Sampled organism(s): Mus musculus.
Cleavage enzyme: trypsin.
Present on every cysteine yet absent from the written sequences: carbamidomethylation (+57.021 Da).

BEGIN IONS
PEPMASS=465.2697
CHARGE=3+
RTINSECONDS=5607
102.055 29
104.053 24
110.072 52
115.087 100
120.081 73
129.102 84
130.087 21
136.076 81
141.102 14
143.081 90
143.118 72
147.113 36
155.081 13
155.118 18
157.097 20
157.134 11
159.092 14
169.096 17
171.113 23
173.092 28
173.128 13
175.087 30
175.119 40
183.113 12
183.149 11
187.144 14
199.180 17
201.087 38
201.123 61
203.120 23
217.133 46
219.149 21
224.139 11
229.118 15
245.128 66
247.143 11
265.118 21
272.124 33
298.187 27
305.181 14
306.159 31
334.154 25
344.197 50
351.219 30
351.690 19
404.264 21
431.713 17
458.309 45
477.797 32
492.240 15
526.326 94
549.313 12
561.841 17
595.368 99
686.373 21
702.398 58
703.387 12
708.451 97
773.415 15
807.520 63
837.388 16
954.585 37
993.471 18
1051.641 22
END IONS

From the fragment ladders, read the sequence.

A precursor at m/z 465.2697 with charge 3+ means a neutral mass of 1392.787 Da.

y ladder as read from the C-terminus, with water plus a proton (19.018) as the base:
y1 175.119: +156.101 = R
y? 458.309: +283.190 = unidentified residues
y? 595.368: +137.059 = H
y? 708.451: +113.083 = L/I
y? 807.520: +99.069 = V
y? 954.585: +147.065 = F
y? 1051.641: +97.056 = P
The whole peptide (MH+) lies 342.15 above the last y ion, matching unidentified residues

b series, read from the N-terminus, beginning at a proton (1.007):
b2 143.081: +142.074 = a mass that would fit A + A
b3 272.124: +129.043 = E

Across the two ladders, b 272.124 to the complement of y 1051.641: 71.04 = A

Result: <142.074>EAPFVLH<283.190>R, incomplete where a mass is shown. L is written for L/I.

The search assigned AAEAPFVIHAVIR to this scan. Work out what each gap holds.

142.074 Da is AA, whose residues add up to 142.074.
283.190 Da is AVI, whose residues add up to 283.190.
Calculated mass 1392.788 Da; observed 1392.787 Da.

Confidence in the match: secure, 99%
Ions assigned:
102.055  E immonium
110.072  H immonium
115.087  a(2)
120.081  F immonium
141.102  int(AP-CO)
143.081  b(2)
143.118  int(AV-CO)
169.096  int(AP)
171.113  int(AV)
173.092  int(AE-CO)
175.119  y(1)
201.087  int(AE)
217.133  int(PF-CO)
219.149  int(FV-CO)
245.128  int(PF)
247.143  int(FV)
272.124  b(3)
298.187  y(5)(2+)
344.197  int(PFV)
404.264  y(7)(2+)
458.309  y(4)
477.797  y(8)(2+)
526.326  y(9)(2+)
561.841  y(10)(2+)
595.368  y(5)
708.451  y(6)
807.520  y(7)
954.585  y(8)
1051.641  y(9)